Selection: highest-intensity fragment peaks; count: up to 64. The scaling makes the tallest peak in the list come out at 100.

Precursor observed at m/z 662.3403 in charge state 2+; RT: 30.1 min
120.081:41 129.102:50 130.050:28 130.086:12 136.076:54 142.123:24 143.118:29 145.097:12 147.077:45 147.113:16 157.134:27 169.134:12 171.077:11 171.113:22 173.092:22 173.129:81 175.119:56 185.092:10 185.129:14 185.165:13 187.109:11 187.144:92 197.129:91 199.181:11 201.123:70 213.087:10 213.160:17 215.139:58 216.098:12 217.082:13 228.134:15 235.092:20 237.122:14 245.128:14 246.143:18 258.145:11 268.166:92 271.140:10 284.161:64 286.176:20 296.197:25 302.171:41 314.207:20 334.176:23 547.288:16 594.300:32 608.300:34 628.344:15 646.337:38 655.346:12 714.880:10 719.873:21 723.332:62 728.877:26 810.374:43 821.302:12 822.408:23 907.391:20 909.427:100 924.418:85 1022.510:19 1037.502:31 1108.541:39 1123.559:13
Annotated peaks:
175.119,y1
608.300,y6
723.332,y7
909.427,y9
1022.510,y10
1123.559,y11
201.123,b2
302.171,b3
245.128,y2-NH3
284.161,b3-H2O
173.129,a2
Putative peptide: SLTISVDSASTSR [almost certain]
Calculated monoisotopic mass: 1322.6678 Da
Precursor error: -1.3 ppm
Taxon: Mus musculus
Order not shown by the fragments: S1-L2, S5-V6, S8-S12

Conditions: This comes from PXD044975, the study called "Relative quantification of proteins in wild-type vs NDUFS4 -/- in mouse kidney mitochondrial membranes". Material from Mus musculus was analysed. Proteolysis: trypsin. The spectra come from Q Exactive HF, and fragmentation was by HCD.